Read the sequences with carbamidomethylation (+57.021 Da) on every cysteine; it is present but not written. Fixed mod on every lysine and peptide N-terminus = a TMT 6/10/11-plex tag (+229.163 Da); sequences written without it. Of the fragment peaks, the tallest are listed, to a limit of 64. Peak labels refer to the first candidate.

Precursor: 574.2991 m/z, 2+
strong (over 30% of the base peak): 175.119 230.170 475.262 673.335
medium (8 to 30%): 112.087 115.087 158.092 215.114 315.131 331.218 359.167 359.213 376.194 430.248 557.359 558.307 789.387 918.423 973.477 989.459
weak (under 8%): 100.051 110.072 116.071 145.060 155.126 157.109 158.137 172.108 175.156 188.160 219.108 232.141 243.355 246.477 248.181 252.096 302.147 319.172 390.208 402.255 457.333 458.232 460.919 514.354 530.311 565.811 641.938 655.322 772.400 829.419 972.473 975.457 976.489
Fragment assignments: {"imm(R-NH3)": 112.087, "internal GS": 145.060, "y1-H2O": 157.109, "y1-NH3": 158.092, "y1": 175.119, "y2-NH3": 215.114, "cleaved tag": 230.170, "y2": 232.141, "y3-NH3": 302.147, "internal AQD": 315.131, "y3": 319.172, "a1": 331.218, "y4-NH3": 359.167, "b1": 359.213, "y4": 376.194, "a2": 402.255, "b2": 430.248, "y5-NH3": 458.232, "y5": 475.262, "a3": 530.311, "b3": 558.307, "b4-H2O": 655.322, "b4": 673.335, "b5": 772.400, "y8": 789.387, "b6": 829.419, "b8": 973.477}
Shortlist:
- EAQDVGSGR	99%
Mods: only the fixed ones
Molecular formula: C43[13C]4H79N14[15N]O18
Calculated mass: 1146.5832 Da
Precursor mass error: +0.4 ppm
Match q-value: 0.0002
Source protein: Cyclin-G-associated kinase (GAK, O14976)
Measured neutral mass: 1146.584 Da
Peptide ends: one end was not made by the enzyme
Residues whose order the peaks leave open: none

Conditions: Source organism: Homo sapiens. Sample details: material: lysate mix of HEK293, K-562, HepG2 cells and placenta; method: kinobeads pull-down, TMT labelled. The protease used was trypsin.